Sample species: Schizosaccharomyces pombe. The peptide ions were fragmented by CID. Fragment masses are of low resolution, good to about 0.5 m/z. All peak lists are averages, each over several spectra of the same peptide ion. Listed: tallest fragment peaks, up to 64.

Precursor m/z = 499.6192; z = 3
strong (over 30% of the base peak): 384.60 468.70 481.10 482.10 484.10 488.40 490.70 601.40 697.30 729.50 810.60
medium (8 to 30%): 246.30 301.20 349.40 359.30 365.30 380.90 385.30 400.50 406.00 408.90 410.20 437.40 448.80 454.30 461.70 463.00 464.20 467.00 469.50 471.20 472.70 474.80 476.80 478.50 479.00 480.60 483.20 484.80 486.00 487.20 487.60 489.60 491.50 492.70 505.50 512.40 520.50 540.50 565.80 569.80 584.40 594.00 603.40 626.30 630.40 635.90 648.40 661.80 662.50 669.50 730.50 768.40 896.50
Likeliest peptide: ILGEVNAAQLEIAR (secure)
PTMs: none; Elemental formula: C65H113N19O21; Monoisotopic mass: 1495.8358 Da; Matched intensity: 37%; Bond coverage: 9 of 13; Protein: GMP synthase [glutamine-hydrolyzing] (gua2, Q9P772); Position in protein: 425-438; Species: Schizosaccharomyces pombe; Stretches of unproven order: G3-V5, N6-A7
Annotation:
* 488.40 = y4
* 601.40 = y5
* 729.50 = y6
* 697.30 = b7
* 384.60 = b8++
* 635.90 = y12++
* 626.30 = b6 or b12++
* 569.80 = b11++
* 359.30 = y3
* 448.80 = b9++
* 896.50 = b9
* 505.50 = b10++
* 349.40 = b7++
* 661.80 = b13++
* 512.40 = b5
* 768.40 = b8
* 246.30 = y2
* 730.50 = y6 isotope
* 584.40 = y5-NH3